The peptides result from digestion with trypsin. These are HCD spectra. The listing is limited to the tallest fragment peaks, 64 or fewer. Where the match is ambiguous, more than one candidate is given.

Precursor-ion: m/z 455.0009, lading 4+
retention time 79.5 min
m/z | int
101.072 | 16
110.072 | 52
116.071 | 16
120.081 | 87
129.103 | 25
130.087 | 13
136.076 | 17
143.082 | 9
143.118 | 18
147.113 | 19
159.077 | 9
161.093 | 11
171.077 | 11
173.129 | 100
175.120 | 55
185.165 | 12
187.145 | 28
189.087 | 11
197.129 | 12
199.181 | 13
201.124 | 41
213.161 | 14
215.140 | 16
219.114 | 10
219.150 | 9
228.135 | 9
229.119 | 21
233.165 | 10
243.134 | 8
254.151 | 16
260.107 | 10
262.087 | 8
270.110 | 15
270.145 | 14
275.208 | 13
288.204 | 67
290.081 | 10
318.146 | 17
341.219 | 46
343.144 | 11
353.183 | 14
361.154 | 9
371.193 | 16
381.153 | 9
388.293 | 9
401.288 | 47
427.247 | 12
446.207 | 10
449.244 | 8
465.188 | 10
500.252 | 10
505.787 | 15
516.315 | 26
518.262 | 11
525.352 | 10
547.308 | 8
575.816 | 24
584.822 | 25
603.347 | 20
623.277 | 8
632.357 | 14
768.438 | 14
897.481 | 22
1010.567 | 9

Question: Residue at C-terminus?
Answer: That is lysine (K).

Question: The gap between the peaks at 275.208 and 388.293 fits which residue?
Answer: The distance between the peaks is 113.085, which fits the residue mass of leucine or isoleucine (L/I), 113.084.

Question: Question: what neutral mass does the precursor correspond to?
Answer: In daltons, 1815.974, from (m/z − 1.00728) × 4.

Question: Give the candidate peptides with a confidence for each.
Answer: SISTFLGTLENEHLKK (confidence 99%)

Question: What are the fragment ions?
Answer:
- y1, 147.113
- y2, 275.208
- y3, 388.293
- y4, 525.352
- y6, 768.438
- y7, 897.481
- y7++, 449.244
- y8, 1010.567
- y8++, 505.787
- y10++, 584.822
- b2, 201.124
- y1-H2O, 129.103
- y1-NH3, 130.087
- y9-H2O++, 547.308
- y10-H2O++, 575.816
- y11-H2O++, 632.357
- b3-H2O, 270.145
- b4-H2O, 371.193
- b5-H2O, 518.262
- a2, 173.129
- int GT, 159.077
- int ST-CO, 161.093
- int ST-H2O, 171.077
- int TL-CO, 187.145
- int ST, 189.087
- int TL-H2O, 197.129
- int TL, 215.140
- int LE, 243.134
- int NEH, 381.153
- imm(H), 110.072
- imm(F), 120.081

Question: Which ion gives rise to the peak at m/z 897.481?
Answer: The signal at m/z 897.481 is annotated y7: the last 7 residues (ENEHLKK), charge 1+.

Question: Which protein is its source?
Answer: Protein FAM193A (FAM193A, P78312), residues 47 to 62.

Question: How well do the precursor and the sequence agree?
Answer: The expected m/z is 455.0005, making the error +0.8 ppm.

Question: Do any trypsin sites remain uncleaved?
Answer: The chain stayed uncut after K15, which makes 1.